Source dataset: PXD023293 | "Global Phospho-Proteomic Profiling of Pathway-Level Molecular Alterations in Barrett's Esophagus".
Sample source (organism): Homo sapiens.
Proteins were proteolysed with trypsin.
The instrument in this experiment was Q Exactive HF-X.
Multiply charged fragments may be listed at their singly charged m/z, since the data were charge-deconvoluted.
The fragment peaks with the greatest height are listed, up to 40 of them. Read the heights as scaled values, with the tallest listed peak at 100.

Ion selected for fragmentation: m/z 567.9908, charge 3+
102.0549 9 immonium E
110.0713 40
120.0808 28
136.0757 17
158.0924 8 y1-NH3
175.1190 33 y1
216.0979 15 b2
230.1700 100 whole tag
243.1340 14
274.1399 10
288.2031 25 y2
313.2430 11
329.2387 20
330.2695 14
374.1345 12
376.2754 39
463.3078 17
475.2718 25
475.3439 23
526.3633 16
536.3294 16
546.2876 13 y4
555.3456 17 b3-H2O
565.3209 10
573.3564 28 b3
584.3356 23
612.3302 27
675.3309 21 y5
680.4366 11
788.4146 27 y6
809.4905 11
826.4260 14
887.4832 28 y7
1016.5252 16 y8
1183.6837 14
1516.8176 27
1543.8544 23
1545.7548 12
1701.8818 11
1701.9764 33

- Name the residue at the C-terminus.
  Arginine, symbol R.

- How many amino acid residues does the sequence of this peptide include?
  12 residues long.

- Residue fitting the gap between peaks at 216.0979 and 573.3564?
  The spacing of 357.2585 matches lysine (K) with a TMT 6/10/11-plex tag, whose residue mass is 357.2579.

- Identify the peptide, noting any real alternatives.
  NTK(tmt)IEVLEEELR
Posterior probability: 0.99

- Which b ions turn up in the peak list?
  b2 and b3.

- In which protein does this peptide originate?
  Desmoplakin (DSP, P15924), residues 1031 to 1042.

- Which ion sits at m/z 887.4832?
  The ion y7 gives the peak at m/z 887.4832; it corresponds to the last 7 residues (VLEEELR), charge 1+.

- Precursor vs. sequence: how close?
  Referenced to the computed m/z of 567.9910, the error is -0.3 ppm.